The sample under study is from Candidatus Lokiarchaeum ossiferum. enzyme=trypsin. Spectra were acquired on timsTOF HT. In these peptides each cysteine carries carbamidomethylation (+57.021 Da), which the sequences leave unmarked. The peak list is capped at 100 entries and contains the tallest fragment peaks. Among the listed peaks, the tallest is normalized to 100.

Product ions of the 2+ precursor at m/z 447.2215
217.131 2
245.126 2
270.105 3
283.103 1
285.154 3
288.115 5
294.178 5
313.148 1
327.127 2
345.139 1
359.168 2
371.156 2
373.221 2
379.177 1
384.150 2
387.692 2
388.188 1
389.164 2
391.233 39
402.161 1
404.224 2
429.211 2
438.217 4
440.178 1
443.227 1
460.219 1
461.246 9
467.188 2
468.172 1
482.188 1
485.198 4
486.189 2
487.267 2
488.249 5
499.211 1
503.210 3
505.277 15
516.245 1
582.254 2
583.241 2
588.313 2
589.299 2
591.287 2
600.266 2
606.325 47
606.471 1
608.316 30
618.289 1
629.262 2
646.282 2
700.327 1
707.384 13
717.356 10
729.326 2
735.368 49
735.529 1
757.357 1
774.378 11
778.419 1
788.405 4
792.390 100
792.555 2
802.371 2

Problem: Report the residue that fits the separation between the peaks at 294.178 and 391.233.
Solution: The separation is 97.055, consistent with proline (P) at residue mass 97.053.

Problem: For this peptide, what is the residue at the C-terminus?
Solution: K = lysine.

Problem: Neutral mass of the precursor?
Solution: 892.428 Da, obtained as 2 × (m/z − 1.00728).

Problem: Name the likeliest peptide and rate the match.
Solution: TGETNPFK
Certainty: 0.99
Lower-ranked matches: n/a

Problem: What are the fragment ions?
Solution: 294.178 y2 +FK | 391.233 y3 +P | 505.277 y4 +N | 606.325 y5 +T | 735.368 y6 +E | 792.390 y7 +G | 288.115 b3 +TGE | 389.164 b4 +T | 503.210 b5 +N | 600.266 b6 +P | 373.221 y3-H2O | 487.267 y4-H2O | 488.249 y4-NH3 | 588.313 y5-H2O | 589.299 y5-NH3 | 717.356 y6-H2O | 774.378 y7-H2O | 387.692 y7-H2O^2 | 388.188 y7-NH3^2 | 270.105 b3-H2O | 371.156 b4-H2O | 485.198 b5-H2O | 486.189 b5-NH3 | 582.254 b6-H2O | 583.241 b6-NH3 | 729.326 b7-H2O | 438.217 precursor-H2O^2 | 313.148 TNP internal | 327.127 ETN-H2O internal | 345.139 ETN internal | 402.161 GETN internal | 460.219 TNPF internal

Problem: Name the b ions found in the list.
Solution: b3, b4, b5 and b6.

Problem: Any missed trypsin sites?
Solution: The peptide contains none.

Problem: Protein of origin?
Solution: Glutamate dehydrogenase (NEF87_004432, A0ABY6HZ48), residues 2 to 9.